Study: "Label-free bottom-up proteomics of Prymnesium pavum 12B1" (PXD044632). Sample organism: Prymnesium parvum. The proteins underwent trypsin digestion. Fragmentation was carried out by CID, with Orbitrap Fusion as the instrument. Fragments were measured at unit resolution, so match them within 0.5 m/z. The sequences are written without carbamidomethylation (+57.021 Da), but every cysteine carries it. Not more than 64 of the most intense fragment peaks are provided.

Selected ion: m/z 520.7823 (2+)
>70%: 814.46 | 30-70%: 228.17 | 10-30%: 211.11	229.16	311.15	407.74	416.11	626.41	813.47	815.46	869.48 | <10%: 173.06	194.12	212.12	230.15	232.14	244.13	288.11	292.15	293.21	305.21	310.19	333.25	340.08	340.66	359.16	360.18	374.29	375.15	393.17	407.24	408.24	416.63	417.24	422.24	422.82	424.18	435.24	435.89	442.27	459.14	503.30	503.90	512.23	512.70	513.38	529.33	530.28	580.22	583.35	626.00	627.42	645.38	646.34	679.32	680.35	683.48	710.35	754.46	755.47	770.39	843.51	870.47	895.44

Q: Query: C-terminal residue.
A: R = arginine.

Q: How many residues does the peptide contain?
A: Peptide length = 9 residues.

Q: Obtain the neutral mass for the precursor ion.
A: A neutral mass of 1039.550 Da follows from (m/z − 1.00728) × 2.

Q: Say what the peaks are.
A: b2 = 228.17; y7 = 813.47; b2-NH3 = 211.11; y7 2+ = 407.24; y4-NH3 = 442.27

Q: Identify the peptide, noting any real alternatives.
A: VQPAWVQGR
Match probability: 99%

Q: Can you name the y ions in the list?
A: y7.

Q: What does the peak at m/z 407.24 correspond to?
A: m/z 407.24 is assigned as y7 2+, that is, the last 7 residues (PAWVQGR), charge 2+.